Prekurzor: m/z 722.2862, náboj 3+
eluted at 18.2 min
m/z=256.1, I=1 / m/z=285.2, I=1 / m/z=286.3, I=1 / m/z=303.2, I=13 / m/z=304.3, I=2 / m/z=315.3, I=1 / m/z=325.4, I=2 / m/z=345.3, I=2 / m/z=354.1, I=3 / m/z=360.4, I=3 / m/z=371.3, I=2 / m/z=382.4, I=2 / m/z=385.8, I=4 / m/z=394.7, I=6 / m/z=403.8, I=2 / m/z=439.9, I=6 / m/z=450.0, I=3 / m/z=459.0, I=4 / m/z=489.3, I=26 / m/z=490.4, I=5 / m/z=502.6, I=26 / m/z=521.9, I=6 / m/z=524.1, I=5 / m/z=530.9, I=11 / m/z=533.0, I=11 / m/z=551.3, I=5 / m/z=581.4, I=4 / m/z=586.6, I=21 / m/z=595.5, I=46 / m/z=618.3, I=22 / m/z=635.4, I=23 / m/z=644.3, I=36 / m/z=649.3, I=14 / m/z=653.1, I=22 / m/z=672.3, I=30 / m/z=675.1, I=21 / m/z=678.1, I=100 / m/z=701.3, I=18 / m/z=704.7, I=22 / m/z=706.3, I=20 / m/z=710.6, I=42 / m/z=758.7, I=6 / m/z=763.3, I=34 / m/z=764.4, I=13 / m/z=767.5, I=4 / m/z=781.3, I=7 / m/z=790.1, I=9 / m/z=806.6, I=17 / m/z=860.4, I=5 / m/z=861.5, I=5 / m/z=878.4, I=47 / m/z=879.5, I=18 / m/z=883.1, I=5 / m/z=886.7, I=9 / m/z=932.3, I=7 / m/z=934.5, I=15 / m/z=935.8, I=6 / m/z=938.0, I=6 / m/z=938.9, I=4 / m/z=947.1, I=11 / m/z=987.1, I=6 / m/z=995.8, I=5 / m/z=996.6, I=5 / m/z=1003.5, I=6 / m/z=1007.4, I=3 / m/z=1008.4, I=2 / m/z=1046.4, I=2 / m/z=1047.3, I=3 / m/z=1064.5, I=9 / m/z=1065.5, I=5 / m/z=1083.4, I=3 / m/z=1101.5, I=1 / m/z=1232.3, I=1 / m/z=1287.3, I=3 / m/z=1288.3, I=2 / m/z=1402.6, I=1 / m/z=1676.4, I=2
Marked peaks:
* 303.2 = y2 +QR
* 489.3 = y3 +W
* 649.3 = y4 +C[Carbamidomethyl]
* 706.3 = y5 +G
* 763.3 = y6 +G
* 878.4 = y7 +D
* 439.9 = y7^2
* 1007.4 = y8 +E
* 1064.5 = y9 +G
* 533.0 = y9^2
* 345.3 = b1 +[TMT6plex]-D
* 618.3 = b4 +GTD
* 1101.5 = b8
* 551.3 = b8^2
* 644.3 = b10^2 +GE
* 1402.6 = b11 +D
* 995.8 = b16^2
* 285.2 = y2-H2O
* 860.4 = y7-H2O
* 1046.4 = y9-H2O
* 675.1 = y12-H3PO4^2
* 701.3 = b5-H2O
* 1003.5 = b8-H3PO4
* 1083.4 = b8-H2O
* 502.6 = b8-H3PO4^2
* 530.9 = b9-H3PO4^2
* 595.5 = b10-H3PO4^2
* 635.4 = b10-H2O^2
* 653.1 = b11-H3PO4^2
* 790.1 = b14-H3PO4^2
* 883.1 = b15-H3PO4^2
* 947.1 = b16-H3PO4^2
* 987.1 = b16-H2O^2
* 490.4 = y3+i
* 764.4 = y6+i
* 879.5 = y7+i
* 1008.4 = y8+i
* 1065.5 = y9+i
Top hit: [TMT6plex]-DGTDTS[Phospho]QSGEDGGC[Carbamidomethyl]WQR
How sure: 55%
Next best: [TMT6plex]-DGTDTSQS[Phospho]GEDGGC[Carbamidomethyl]WQR - 20%; [TMT6plex]-DGTDT[Phospho]SQSGEDGGC[Carbamidomethyl]WQR - 15%
Too few site-determining ions to place the modification firmly.
Measured neutral mass: 2163.837 Da

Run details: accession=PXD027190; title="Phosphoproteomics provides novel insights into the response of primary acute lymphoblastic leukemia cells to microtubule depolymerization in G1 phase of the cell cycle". The sample material stems from Homo sapiens. Conditions of this sample: strain: ALL-5 primary acute lymphoblastic leukemia cells; material: cells (G1 phase, elutriated); health: acute lymphoblastic leukemia; medium: Iscove's Modified Dulbecco's Medium with supplements; extract: phosphopeptide enriched (TiO2 and Fe-NTA). Protease for the digest: trypsin. The instrument was Orbitrap Fusion Lumos. The fragment scans are low resolution (about ±0.5 m/z).